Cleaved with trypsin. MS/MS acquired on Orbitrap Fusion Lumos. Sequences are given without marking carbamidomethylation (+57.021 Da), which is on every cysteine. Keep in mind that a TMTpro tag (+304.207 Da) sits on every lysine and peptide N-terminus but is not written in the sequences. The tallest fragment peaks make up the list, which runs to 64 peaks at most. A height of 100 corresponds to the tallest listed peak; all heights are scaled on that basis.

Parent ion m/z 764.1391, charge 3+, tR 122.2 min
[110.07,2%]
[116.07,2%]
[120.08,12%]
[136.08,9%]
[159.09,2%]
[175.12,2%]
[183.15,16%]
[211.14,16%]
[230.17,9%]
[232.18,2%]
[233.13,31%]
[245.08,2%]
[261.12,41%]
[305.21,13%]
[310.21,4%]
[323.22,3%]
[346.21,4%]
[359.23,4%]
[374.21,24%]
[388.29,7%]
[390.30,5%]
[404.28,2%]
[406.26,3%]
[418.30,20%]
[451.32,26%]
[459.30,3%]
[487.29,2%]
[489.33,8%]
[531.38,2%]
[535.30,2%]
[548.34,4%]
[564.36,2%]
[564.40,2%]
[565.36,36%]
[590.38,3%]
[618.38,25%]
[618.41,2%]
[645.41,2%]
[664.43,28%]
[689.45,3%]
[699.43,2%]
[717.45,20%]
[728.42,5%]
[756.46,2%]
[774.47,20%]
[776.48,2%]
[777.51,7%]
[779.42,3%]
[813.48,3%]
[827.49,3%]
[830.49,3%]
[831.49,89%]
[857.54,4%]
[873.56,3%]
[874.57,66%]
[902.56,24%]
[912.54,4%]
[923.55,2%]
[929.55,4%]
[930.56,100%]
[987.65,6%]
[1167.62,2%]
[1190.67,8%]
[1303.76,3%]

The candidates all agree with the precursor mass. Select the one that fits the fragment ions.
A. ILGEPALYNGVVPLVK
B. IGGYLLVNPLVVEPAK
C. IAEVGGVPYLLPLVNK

C = IAEVGGVPYLLPLVNK.

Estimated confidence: 0.99
Assigned peaks: 451.32 y1 +K, 565.36 y2 +N, 664.43 y3 +V, 777.51 y4 +L, 874.57 y5 +P, 987.65 y6 +L, 418.30 b1 +I, 489.33 b2 +A, 618.38 b3 +E, 717.45 b4 +V, 774.47 b5 +G, 831.49 b6 +G, 930.56 b7 +V, 1190.67 b9 +PY, 1303.76 b10 +L, 548.34 y2-NH3, 857.54 y5-NH3, 699.43 b4-H2O, 756.46 b5-H2O, 813.48 b6-H2O, 912.54 b7-H2O, 390.30 a1, 590.38 a3, 689.45 a4, 902.56 a7, 183.15 int LP-CO, 211.14 int LP, 233.13 int PY-CO, 261.12 int PY, 310.21 int PLV, 374.21 int PYL, 487.29 int PYLL, 136.08 immonium Y, 305.21 intact tag